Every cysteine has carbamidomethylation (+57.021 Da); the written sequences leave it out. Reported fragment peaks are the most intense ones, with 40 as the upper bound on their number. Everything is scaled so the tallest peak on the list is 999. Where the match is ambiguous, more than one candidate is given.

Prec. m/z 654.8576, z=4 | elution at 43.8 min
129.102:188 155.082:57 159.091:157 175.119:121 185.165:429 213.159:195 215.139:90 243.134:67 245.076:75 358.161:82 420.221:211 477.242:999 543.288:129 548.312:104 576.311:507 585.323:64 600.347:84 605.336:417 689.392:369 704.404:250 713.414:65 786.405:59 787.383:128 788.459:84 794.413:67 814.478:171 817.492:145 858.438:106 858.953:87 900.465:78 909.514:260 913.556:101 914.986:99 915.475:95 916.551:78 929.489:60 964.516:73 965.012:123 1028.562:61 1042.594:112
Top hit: KVLEDSDLKKSDIDEIVLVGGSTR (0.90)
Modified residues: none; Molecular formula: C112H194N30O41; Share of listed intensity explained: 60%; Source protein: Endoplasmic reticulum chaperone BiP (HSPA5, P11021); Protein positions: 344-367
Ion assignments:
129.102 188 ?
155.082 57 ?
159.091 157 ?
175.119 121 y1
185.165 429 int VL-28
213.159 195 int VL
215.139 90 int LE-28
243.134 67 int LE
245.076 75 int ED
358.161 82 int LED
420.221 211 y4
477.242 999 y5
543.288 129 ?
548.312 104 ?
576.311 507 y6
585.323 64 b5
600.347 84 ?
605.336 417 ?
689.392 369 y7
704.404 250 ?
713.414 65 ?
786.405 59 ?
787.383 128 b7
788.459 84 y8
794.413 67 ?
814.478 171 ?
817.492 145 ?
858.438 106 b15^2
858.953 87 ?
900.465 78 b8
909.514 260 ?
913.556 101 ?
914.986 99 b16^2
915.475 95 ?
916.551 78 ?
929.489 60 ?
964.516 73 b17^2
965.012 123 b17^2 M+1
1028.562 61 b9
1042.594 112 ?

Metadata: Biological source: Homo sapiens. Fragmentation mode: HCD.